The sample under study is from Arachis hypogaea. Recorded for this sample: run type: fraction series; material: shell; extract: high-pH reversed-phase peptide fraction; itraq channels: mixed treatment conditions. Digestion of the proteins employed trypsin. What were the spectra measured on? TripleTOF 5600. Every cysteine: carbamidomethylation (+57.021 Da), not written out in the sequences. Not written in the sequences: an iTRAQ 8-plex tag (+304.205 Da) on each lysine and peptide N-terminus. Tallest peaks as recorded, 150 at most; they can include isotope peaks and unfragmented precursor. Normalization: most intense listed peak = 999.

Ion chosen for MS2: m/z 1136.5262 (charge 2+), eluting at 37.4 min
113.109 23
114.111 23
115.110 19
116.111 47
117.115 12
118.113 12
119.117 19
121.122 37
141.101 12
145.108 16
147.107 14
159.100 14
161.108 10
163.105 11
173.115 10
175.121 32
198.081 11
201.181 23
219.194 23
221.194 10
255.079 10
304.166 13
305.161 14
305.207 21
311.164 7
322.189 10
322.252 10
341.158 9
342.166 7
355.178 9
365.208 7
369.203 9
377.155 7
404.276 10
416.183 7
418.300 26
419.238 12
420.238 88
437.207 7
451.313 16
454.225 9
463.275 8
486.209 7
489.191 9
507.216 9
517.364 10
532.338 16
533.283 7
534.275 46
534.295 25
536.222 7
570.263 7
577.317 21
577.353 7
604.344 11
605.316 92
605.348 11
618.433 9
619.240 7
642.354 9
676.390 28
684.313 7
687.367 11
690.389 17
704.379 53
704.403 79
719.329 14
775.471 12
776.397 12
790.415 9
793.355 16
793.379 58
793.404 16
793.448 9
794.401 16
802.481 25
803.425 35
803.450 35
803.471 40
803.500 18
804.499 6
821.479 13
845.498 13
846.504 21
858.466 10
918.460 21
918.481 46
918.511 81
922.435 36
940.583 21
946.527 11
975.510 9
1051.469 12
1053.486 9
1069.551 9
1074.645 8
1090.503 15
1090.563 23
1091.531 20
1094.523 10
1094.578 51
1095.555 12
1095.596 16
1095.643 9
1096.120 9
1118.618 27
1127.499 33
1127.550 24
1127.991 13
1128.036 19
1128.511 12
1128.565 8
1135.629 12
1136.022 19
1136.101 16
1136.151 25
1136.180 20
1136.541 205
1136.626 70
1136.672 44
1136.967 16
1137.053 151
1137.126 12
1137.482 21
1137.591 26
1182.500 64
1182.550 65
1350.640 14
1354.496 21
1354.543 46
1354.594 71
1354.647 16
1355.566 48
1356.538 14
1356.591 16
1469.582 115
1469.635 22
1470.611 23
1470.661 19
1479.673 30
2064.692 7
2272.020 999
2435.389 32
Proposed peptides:
- DNAVVN[Deamidated]GDMEEGPWMFR (prob. 99%)
Elemental formula: C91[13C]7H146N25[15N]O32S2; Calculated mass: 2271.0243 Da; Intensity explained: 48%; Backbone bonds with an ion: 13 of 16; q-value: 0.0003
Assignments: reporter ion 113.109, reporter ion 114.111, reporter ion 115.110, reporter ion 116.111, reporter ion 117.115, reporter ion 118.113, reporter ion 119.117, reporter ion 121.122, y1 175.121, y2-NH3 305.161, y2 322.189, int(GPW) 341.158, b1 420.238, b2 534.275, a3 577.317, b3 605.316, a4 676.390, b4-NH3 687.367, b4 704.379, y5-NH3 719.329, y6 793.379, b5 803.450, b6 918.481, y7 922.435, b7 975.510, y8 1051.469, precursor-H2O 2+ 1127.499, y9 1182.500, b10 1350.640, y11 1354.543, y12 1469.582, b11 1479.673, precursor 2272.020